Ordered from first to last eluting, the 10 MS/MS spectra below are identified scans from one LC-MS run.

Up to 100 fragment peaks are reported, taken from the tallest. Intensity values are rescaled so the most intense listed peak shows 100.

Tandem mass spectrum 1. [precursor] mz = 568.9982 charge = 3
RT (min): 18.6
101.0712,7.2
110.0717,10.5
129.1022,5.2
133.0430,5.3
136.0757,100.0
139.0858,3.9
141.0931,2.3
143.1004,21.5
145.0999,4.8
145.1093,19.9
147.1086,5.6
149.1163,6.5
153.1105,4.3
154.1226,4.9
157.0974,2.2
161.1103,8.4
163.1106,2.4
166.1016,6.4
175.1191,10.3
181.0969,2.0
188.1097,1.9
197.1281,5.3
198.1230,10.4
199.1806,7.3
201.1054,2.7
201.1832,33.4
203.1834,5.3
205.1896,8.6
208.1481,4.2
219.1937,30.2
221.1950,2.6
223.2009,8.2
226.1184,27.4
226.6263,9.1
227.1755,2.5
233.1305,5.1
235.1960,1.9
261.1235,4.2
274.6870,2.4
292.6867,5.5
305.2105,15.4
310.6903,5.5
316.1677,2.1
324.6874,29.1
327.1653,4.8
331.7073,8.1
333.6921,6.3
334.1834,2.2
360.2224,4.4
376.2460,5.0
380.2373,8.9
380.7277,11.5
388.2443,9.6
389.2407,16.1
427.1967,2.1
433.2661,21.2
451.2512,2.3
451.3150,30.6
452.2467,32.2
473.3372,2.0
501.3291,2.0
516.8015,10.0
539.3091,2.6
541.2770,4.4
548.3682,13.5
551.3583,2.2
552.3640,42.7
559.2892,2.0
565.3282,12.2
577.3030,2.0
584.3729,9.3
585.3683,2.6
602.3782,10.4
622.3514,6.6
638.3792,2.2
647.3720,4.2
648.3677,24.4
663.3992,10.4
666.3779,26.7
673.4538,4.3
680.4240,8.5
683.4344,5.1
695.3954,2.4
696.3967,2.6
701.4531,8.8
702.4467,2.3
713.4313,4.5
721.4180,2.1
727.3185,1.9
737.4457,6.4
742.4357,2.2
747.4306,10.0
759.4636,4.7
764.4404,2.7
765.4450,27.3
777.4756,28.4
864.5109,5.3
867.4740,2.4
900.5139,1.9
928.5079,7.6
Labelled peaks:
101.0712 imm. Q
136.0757 imm. Y
198.1230 int. PQ-28
226.1184 int. PQ
261.1235 int. YP
305.2105 cleaved tag
327.1653 int. PQT
331.7073 y3-18^2
380.2373 y4-18^2
380.7277 y4-17^2
389.2407 y4^2
451.3150 y1
452.2467 b1
501.3291 b2-64
552.3640 y2
565.3282 b2
602.3782 b3-64
638.3792 a3
648.3677 b3-18
663.3992 y3-17
666.3779 b3
680.4240 y3
737.4457 a4
747.4306 b4-18
759.4636 y4-18
765.4450 b4
777.4756 y4
864.5109 b5-64
900.5139 a5
928.5079 b5
Candidates, best first:
- [+304.2054]-M[+15.9949]LTVYPQTK[+304.2054] [0.99]
Calculated monoisotopic mass: 1703.9742 Da | Precursor mass error: -0.8 ppm | Intensity explained: 53% | Cleavages seen: 8 of 8 | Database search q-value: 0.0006

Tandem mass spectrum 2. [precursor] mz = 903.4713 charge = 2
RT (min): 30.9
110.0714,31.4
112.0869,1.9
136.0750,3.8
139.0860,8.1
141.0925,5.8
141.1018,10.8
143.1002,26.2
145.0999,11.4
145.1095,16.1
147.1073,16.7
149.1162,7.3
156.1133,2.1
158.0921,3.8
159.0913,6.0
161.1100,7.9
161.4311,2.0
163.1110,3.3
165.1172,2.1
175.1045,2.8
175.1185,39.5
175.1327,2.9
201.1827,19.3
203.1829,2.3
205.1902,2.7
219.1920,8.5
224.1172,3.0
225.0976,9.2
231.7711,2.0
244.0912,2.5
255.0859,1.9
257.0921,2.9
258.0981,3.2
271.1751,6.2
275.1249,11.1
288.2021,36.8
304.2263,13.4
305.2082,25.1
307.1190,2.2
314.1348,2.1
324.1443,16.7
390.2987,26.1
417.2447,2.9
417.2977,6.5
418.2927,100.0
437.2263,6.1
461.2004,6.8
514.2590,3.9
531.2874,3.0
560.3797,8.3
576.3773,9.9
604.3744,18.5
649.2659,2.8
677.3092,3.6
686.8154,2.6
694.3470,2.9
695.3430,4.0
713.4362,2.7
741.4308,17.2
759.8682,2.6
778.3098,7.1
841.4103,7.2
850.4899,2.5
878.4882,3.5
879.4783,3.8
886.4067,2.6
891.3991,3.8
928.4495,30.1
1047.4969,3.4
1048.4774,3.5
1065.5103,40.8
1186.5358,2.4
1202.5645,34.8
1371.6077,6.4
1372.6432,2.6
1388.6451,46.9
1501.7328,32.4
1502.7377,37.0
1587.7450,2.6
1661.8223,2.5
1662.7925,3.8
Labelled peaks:
110.0714 imm. H
112.0869 imm. R-17
136.0750 imm. Y
158.0921 y1-17
159.0913 imm. W
175.1185 y1
225.0976 int. HS
244.0912 int. NE
271.1751 y2-17
275.1249 int. HH
288.2021 y2
324.1443 int. WH
390.2987 a1
417.2447 y3
418.2927 b1
461.2004 int. WHH
514.2590 y4-17
531.2874 y4
576.3773 a2
604.3744 b2
694.3470 y5
695.3430 b8^2
713.4362 a3
741.4308 b3
759.8682 b9^2
841.4103 y6
850.4899 a4
878.4882 b4
928.4495 y7
1047.4969 y8-18
1048.4774 y8-17
1065.5103 y8
1202.5645 y9
1371.6077 y10-17
1388.6451 y10
Candidates, best first:
- [+304.2054]-IWHHSFYNELR [0.99]
Calculated monoisotopic mass: 1804.9316 Da | Precursor mass error: -2.0 ppm | Intensity explained: 61% | Cleavages seen: 10 of 10 | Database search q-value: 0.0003

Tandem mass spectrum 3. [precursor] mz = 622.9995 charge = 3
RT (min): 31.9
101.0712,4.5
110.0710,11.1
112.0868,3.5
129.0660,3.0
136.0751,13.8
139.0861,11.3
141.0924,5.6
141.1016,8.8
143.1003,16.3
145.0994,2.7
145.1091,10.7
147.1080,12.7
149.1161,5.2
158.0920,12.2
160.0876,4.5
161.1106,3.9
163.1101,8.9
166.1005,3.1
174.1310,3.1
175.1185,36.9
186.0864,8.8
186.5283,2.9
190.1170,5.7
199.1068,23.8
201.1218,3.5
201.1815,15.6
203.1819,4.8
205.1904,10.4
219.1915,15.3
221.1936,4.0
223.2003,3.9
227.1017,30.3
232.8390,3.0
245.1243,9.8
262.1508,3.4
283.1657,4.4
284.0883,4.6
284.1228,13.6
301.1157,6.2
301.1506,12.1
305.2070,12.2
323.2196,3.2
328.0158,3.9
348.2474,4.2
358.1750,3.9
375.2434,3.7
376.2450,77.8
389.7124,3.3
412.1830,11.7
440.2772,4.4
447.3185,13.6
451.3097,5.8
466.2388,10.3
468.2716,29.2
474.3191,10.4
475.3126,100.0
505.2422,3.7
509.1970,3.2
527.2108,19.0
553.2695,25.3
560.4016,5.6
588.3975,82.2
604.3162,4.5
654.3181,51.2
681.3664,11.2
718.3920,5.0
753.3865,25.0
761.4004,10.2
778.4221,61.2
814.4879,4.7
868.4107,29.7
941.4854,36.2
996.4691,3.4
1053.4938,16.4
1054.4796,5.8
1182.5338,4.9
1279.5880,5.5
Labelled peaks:
101.0712 imm. Q
112.0868 imm. R-17
158.0920 y1-17
175.1185 y1
186.0864 int. GQ
199.1068 int. PE-28
201.1218 int. VT
227.1017 int. PE
245.1243 y2-17
262.1508 y2
284.1228 int. PEG
376.2450 b1
412.1830 int. PEGQ
447.3185 a2
466.2388 y4
475.3126 b2
527.2108 int. PEGQD
553.2695 y5
560.4016 a3
588.3975 b3
654.3181 y6
753.3865 y7
814.4879 b5
868.4107 y8
996.4691 y9
1053.4938 y10
1182.5338 y11
1279.5880 y12
Candidates, best first:
- [+304.2054]-AVLPEGQDVTSGFSR [0.99]
Calculated monoisotopic mass: 1865.9790 Da | Precursor mass error: -1.2 ppm | Intensity explained: 59% | Cleavages seen: 13 of 14 | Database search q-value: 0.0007

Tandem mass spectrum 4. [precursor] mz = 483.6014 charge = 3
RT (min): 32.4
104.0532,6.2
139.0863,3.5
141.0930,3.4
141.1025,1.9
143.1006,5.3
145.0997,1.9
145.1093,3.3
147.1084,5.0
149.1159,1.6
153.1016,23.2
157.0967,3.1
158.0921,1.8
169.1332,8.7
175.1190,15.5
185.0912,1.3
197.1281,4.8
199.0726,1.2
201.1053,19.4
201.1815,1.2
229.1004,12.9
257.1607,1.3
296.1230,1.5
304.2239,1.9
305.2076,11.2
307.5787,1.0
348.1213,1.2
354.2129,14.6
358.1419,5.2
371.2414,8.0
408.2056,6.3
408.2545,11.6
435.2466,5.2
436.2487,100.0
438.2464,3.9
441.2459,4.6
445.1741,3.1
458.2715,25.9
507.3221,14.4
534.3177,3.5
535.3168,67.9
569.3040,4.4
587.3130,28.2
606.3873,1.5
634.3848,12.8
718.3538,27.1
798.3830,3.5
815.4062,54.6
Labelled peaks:
104.0532 imm. M
157.0967 int. SP-28
158.0921 y1-17
169.1332 int. VP-28
175.1190 y1
185.0912 int. SP
197.1281 int. VP
201.1053 int. PM-28
229.1004 int. PM
257.1607 y2-17
348.1213 int. MES
354.2129 y3-17
358.1419 int. PME
371.2414 y3
408.2056 y7^2
408.2545 a1
436.2487 b1
441.2459 y4-17
445.1741 int. PMES
458.2715 y4
507.3221 a2
535.3168 b2
569.3040 y5-18
587.3130 y5
606.3873 a3
634.3848 b3
718.3538 y6
798.3830 y7-17
815.4062 y7
Candidates, best first:
- [+304.2054]-MVVPMESPVR [0.99]
Calculated monoisotopic mass: 1447.7834 Da | Precursor mass error: -0.7 ppm | Intensity explained: 85% | Cleavages seen: 8 of 9 | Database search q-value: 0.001

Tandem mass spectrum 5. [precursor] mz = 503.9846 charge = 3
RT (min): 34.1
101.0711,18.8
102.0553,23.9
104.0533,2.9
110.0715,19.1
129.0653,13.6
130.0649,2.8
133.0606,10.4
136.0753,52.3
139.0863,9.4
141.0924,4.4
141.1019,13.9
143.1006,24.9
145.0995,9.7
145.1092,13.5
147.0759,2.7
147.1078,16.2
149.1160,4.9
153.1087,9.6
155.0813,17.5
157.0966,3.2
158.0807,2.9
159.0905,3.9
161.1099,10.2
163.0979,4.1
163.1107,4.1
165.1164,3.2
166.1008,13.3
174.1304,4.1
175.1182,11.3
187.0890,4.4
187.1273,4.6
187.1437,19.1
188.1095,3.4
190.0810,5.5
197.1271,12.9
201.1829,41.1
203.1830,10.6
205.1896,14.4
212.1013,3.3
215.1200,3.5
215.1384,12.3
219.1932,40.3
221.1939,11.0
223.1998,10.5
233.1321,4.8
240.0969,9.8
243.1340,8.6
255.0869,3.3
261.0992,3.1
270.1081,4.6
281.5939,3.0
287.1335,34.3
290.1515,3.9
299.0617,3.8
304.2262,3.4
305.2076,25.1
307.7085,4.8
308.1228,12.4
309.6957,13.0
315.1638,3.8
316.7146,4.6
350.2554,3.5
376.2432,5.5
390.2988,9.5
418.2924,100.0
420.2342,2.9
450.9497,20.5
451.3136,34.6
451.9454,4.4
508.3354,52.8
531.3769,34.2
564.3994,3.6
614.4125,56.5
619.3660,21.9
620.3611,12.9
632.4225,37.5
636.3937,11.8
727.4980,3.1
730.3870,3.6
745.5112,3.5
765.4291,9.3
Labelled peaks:
101.0711 imm. Q
102.0553 imm. E
305.2076 cleaved tag
390.2988 a1
418.2924 b1
451.3136 y1
508.3354 y2
531.3769 b2
614.4125 b3-18
619.3660 y3-17
632.4225 b3
636.3937 y3
727.4980 b4-18
745.5112 b4
765.4291 y4
Candidates, best first:
- [+304.2054]-LITLEQGK[+304.2054] [0.99]
Calculated monoisotopic mass: 1508.9388 Da | Precursor mass error: -4.5 ppm | Intensity explained: 40% | Cleavages seen: 7 of 7 | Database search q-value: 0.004

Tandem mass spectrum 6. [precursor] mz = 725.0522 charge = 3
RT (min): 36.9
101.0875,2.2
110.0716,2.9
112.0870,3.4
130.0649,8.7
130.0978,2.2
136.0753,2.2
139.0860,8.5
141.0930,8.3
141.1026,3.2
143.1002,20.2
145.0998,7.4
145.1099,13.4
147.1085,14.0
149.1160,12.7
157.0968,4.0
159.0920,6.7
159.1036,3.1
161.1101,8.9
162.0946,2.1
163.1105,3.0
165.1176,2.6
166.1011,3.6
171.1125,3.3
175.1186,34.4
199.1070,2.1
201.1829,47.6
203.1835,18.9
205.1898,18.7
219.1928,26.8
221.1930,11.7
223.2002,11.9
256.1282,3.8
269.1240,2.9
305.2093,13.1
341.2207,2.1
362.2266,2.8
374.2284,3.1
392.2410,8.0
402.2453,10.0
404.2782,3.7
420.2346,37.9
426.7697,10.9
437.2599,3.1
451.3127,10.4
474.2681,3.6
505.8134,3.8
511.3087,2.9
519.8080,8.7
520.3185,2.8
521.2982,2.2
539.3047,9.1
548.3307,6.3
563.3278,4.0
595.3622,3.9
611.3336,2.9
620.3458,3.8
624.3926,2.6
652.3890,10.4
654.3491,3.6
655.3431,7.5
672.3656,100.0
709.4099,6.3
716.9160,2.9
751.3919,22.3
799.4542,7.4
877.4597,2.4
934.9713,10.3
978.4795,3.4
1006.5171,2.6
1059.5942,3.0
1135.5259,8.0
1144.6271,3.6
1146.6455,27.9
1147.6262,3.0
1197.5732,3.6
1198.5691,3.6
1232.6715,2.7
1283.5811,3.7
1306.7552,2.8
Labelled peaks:
112.0870 imm. R-17
159.0920 imm. W
175.1186 y1
256.1282 int. PTG
305.2093 cleaved tag
392.2410 a1
420.2346 b1
426.7697 b2^2
474.2681 y4
511.3087 b3-17^2
519.8080 b3^2
563.3278 b4^2
611.3336 b5-18^2
620.3458 b5^2
654.3491 y6-18
655.3431 y6-17
672.3656 y6
751.3919 b7^2
877.4597 y12^2
1135.5259 y10
Candidates, best first:
- [+304.2054]-DK[+304.2054]WSNFDPTGLER [0.99]
Calculated monoisotopic mass: 2172.1425 Da | Precursor mass error: -3.5 ppm | Intensity explained: 40% | Cleavages seen: 8 of 12 | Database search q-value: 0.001

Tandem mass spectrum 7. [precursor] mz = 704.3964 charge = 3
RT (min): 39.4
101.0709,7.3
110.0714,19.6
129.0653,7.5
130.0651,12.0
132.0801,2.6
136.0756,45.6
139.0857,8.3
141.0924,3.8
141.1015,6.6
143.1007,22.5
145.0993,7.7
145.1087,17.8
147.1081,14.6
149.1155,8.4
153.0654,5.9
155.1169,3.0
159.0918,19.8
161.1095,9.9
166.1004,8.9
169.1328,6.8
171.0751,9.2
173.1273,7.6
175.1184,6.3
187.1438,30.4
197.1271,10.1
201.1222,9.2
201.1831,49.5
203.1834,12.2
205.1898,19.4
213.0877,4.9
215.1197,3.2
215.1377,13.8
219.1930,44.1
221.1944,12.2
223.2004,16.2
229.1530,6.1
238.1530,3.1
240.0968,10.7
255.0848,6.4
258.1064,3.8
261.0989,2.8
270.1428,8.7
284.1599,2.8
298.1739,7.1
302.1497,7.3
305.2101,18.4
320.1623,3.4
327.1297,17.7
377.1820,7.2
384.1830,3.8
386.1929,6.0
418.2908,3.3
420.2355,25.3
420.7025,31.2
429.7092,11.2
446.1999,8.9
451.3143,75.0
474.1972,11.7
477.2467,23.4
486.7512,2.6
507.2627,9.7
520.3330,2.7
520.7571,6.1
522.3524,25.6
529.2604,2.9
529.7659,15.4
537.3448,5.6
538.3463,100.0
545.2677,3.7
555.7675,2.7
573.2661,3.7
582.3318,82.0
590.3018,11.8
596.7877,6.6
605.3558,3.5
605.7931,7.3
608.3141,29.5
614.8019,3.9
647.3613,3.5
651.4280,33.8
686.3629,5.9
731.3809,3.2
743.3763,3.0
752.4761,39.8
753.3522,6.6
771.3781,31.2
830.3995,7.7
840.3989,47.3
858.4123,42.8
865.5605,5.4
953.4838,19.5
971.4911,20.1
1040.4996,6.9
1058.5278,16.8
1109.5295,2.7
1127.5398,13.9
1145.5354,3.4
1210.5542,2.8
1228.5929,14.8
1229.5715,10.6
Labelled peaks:
136.0756 imm. Y
173.1273 int. SL-28
187.1438 int. TL-28
197.1271 int. TL-18
201.1222 int. SL
215.1377 int. TL
305.2101 cleaved tag
420.2355 b1
451.3143 y1
507.2627 b2
520.3330 y2-18
538.3463 y2
590.3018 b3-18
608.3141 b3
651.4280 y3
752.4761 y4
771.3781 b4
840.3989 b5-18
858.4123 b5
865.5605 y5
953.4838 b6-18
971.4911 b6
1058.5278 b7
1127.5398 b8-18
1228.5929 b9-18
Candidates, best first:
- [+304.2054]-DSTYSLSSTLTLSK[+304.2054] [0.90]
Calculated monoisotopic mass: 2110.1619 Da | Precursor mass error: +2.6 ppm | Intensity explained: 46% | Cleavages seen: 12 of 13 | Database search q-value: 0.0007

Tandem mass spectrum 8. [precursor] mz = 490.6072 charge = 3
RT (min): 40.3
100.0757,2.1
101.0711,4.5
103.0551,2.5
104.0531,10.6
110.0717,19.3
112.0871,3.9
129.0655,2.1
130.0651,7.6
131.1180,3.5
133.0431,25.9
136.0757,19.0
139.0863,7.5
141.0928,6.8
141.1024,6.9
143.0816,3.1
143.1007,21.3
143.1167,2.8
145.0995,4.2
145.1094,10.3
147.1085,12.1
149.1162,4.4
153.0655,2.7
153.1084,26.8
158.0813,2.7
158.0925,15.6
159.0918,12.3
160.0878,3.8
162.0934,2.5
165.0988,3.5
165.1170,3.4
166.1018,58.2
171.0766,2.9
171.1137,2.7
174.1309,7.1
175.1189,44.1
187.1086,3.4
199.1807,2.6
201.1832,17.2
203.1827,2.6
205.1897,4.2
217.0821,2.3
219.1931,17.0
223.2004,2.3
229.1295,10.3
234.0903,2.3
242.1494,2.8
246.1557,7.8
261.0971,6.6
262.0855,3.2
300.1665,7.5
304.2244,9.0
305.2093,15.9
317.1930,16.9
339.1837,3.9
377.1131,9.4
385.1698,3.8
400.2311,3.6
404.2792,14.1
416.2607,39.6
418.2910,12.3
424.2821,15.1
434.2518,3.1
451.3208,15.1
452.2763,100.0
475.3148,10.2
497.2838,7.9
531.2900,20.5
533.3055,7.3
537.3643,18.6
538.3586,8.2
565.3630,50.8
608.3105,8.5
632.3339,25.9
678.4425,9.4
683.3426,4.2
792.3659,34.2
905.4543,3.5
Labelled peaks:
112.0871 imm. R-17
133.0431 imm. C(cam)
143.0816 int. AA
143.1167 int. VA-28
158.0925 y1-17
171.1137 int. VA
175.1189 y1
217.0821 int. TD
229.1295 y2-17
234.0903 int. C[+57.0215]T-28
242.1494 int. VAA
246.1557 y2
262.0855 int. C[+57.0215]T
300.1665 y3-17
317.1930 y3
377.1131 int. C[+57.0215]TD
416.2607 y4
424.2821 a1
452.2763 b1
531.2900 y5
537.3643 a2
565.3630 b2
632.3339 y6
678.4425 b3
792.3659 y7
905.4543 y8
Candidates, best first:
- [+304.2054]-FLIC[+57.0215]TDVAAR [0.99]
Calculated monoisotopic mass: 1468.8015 Da | Precursor mass error: -1.2 ppm | Intensity explained: 51% | Cleavages seen: 9 of 9 | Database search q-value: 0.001

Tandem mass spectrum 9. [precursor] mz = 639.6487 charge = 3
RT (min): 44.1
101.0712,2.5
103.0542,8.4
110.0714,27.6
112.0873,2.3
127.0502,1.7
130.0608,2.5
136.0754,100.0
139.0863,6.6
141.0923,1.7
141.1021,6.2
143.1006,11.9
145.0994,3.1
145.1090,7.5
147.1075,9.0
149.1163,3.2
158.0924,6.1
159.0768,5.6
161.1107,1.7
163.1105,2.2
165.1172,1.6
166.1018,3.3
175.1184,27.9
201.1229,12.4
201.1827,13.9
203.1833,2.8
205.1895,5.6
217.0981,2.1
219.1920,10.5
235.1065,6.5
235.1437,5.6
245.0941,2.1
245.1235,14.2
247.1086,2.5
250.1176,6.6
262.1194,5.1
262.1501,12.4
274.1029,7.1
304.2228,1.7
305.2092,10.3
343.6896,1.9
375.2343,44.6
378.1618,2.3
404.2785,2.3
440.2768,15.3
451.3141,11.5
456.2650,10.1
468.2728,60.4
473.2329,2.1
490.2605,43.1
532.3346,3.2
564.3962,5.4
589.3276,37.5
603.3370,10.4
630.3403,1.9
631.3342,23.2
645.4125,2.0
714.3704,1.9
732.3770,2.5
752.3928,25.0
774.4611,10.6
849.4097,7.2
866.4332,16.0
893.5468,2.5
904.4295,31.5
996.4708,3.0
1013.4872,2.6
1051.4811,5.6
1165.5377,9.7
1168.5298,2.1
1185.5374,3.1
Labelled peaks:
112.0873 imm. R-17
136.0754 imm. Y
158.0924 y1-17
159.0768 int. TG
175.1184 y1
201.1229 int. IS
245.1235 y2-17
262.1194 int. FN
262.1501 y2
274.1029 int. TGD
305.2092 cleaved tag
375.2343 y3
378.1618 int. YVD
440.2768 a1
468.2728 b1
473.2329 y4-17
490.2605 y4
589.3276 y5
603.3370 a2
631.3342 b2
714.3704 b3-18
732.3770 b3
752.3928 y6
849.4097 y7-17
866.4332 y7
904.4295 b5
996.4708 y8-17
1013.4872 y8
1165.5377 b7
1168.5298 y10-17
1185.5374 y10
Candidates, best first:
- [+304.2054]-YYTGDFNYVDISR [0.99]
Calculated monoisotopic mass: 1915.9259 Da | Precursor mass error: -0.8 ppm | Intensity explained: 72% | Cleavages seen: 11 of 12 | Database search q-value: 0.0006

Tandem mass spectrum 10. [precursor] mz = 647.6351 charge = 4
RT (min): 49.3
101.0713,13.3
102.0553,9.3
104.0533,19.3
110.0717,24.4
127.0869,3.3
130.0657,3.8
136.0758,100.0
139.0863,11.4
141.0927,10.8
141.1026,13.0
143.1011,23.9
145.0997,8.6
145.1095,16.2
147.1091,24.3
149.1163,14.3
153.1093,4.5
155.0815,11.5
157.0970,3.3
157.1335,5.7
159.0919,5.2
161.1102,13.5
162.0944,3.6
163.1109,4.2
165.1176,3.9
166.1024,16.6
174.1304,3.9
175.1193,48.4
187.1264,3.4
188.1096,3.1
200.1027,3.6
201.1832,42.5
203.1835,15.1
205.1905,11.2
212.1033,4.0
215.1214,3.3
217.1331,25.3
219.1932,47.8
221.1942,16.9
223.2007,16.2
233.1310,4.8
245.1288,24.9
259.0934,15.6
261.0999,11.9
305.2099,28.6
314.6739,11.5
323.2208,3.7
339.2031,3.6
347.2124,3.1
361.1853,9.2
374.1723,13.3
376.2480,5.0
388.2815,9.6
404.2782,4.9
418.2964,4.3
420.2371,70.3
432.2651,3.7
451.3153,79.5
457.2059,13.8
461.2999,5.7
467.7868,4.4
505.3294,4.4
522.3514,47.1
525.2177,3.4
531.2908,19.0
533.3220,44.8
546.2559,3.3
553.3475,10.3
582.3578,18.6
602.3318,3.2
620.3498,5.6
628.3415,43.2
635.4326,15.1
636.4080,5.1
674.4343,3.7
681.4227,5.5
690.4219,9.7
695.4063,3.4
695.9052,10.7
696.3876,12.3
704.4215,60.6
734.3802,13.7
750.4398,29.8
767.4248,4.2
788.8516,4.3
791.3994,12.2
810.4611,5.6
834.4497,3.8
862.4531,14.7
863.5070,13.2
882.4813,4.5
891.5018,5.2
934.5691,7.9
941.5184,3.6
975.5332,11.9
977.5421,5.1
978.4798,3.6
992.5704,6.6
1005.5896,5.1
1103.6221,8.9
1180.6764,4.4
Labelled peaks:
101.0713 imm. Q
102.0553 imm. E
305.2099 cleaved tag
420.2371 b1
451.3153 y1
505.3294 a2
522.3514 y2
533.3220 b2
546.2559 int. PFETA
602.3318 b3-18
620.3498 b3
635.4326 y3
695.4063 b7-18^2
695.9052 b7-17^2
704.4215 b7^2
862.4531 b5
882.4813 b10-17^2
941.5184 b11^2
975.5332 b6
1180.6764 y8
Candidates, best first:
- [+304.2054]-DLSNQLK[+304.2054]PFETALAK[+304.2054] [0.99]
Calculated monoisotopic mass: 2586.5149 Da | Precursor mass error: -1.4 ppm | Intensity explained: 30% | Cleavages seen: 10 of 14 | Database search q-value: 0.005

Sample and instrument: enzyme=trypsin. Mass spectrometer: Q Exactive.